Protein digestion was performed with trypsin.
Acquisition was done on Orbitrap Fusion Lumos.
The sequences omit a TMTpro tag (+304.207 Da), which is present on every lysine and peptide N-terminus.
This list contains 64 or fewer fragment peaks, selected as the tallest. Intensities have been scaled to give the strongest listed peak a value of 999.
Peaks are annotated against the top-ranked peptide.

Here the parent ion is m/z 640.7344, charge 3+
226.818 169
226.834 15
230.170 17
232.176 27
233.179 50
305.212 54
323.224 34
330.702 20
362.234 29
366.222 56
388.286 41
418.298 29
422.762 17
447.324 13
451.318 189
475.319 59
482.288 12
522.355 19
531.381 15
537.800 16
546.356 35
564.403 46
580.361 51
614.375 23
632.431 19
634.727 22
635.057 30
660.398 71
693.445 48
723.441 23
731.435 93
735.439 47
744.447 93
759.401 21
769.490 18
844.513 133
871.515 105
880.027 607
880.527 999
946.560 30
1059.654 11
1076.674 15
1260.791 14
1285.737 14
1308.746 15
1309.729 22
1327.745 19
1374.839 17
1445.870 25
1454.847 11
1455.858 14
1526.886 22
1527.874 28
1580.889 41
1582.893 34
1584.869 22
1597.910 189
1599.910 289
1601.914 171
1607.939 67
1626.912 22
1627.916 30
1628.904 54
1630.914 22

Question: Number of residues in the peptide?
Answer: Number of residues: 12.

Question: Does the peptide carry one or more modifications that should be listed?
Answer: Modifications to report: none.

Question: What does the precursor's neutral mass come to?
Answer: Evaluating 3 × (m/z − 1.00728) gives 1919.181 Da.

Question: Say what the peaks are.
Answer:
intact tag	305.212
b1	362.234
a2	447.324
y1	451.318
b2	475.319
b3	546.356
y2	580.361
b9++	614.375
parent-H2O+++	634.727
parent-NH3+++	635.057
b4	660.398
y3	693.445
y10++	723.441
b5	731.435
b11++	735.439
b6	844.513
y5-NH3	946.560
y6-NH3	1059.654
y6	1076.674
y8	1260.791
y9	1374.839
y10	1445.870

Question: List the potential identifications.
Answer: GIANALLNRLEK
Match confidence: very high, 99%
Close rivals: none close

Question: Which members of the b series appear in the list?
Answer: b1, b2, b3, b4, b5, b6, b9 and b11.

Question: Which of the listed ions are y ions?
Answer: y1, y2, y3, y6, y8, y9 and y10.

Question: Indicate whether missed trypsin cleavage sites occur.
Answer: 1: after R9.

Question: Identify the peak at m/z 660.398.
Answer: For m/z 660.398, the assignment is b4: the first 4 residues (GIAN), charge 1+.